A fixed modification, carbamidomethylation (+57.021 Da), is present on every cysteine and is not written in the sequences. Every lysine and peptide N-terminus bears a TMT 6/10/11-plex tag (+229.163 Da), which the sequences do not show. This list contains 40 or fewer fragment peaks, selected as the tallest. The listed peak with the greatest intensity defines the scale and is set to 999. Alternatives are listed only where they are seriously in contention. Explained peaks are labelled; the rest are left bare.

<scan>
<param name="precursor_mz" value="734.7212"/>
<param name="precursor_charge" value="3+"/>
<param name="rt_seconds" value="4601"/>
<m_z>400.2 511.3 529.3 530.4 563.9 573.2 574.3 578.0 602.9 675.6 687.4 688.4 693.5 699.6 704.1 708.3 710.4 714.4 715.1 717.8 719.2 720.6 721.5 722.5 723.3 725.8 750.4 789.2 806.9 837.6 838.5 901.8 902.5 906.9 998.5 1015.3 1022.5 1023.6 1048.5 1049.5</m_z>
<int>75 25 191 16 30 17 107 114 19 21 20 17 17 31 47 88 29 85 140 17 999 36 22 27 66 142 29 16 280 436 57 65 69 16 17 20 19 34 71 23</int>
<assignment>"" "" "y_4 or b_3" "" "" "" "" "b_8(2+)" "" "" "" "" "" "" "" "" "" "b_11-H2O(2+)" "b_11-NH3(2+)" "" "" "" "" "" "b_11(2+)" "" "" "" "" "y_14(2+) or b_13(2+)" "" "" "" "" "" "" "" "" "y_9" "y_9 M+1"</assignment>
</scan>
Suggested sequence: GLEGPWERPPPLDEPQR [0.90]
Modified residues: only the fixed ones | Chemical formula: C96[13C]4H153N26[15N]O29 | Calculated mass: 2201.1432 Da | Explained intensity: 32% | Bond coverage: 2 of 16 | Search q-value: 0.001 | Protein's organism: Mus musculus | Precursor neutral mass: 2201.142 Da | Order not fixed by the main ion series: G1-R8, L12-R17

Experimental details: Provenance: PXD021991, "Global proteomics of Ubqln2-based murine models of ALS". Species in the dataset: Homo sapiens and Mus musculus. The study asks how loss or mutation of the proteasome shuttle UBQLN2, linked to familial ALS/FTD, changes the proteome of mouse neural tissue. This dataset is one TMT10-plex of hippocampus from Ubqln2 knockout and wild-type littermate male mice. It was split into 12 high-pH reversed-phase fractions, each analysed by SPS-MS3. Sample details: material: hippocampus; tmt channels: Ubqln2 knockout and wild type littermates mixed; method: TMT10-plex SPS-MS3, Orbitrap Fusion; fraction: 1. Protease: trypsin. Peptides were fragmented with CID. MS2 resolution: low (0.5 m/z tolerance).